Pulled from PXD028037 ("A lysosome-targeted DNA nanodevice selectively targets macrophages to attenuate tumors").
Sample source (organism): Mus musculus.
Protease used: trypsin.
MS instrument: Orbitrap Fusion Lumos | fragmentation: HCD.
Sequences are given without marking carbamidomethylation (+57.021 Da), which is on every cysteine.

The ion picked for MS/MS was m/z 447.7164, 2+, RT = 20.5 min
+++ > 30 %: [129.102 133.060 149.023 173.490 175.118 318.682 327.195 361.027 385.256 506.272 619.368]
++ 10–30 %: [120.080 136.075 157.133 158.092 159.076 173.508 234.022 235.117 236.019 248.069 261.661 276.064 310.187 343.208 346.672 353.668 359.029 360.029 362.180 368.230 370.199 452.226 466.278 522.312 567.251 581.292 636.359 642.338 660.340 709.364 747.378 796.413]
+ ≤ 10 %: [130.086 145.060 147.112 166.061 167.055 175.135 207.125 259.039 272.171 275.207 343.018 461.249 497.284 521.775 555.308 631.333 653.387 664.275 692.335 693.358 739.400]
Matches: {"DCPHPIR": "good, 90%"}
Modifications: only the fixed ones
Chemical formula: C37H59N13O11S
Calculated mass: 893.4178 Da
Mass error: +0.5 ppm
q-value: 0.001
Protein: Trafficking protein particle complex subunit 11 (Trappc11, B2RXC1)
Species: Mus musculus
Precursor neutral mass: 893.418 Da
Termini: one end was not made by the enzyme
Marked peaks: 158.092 y1-NH3; 175.118 y1; 248.069 a2; 261.661 y4++; 276.064 b2; 310.187 y5++; 368.230 y3-NH3; 385.256 y3; 522.312 y4; 619.368 y5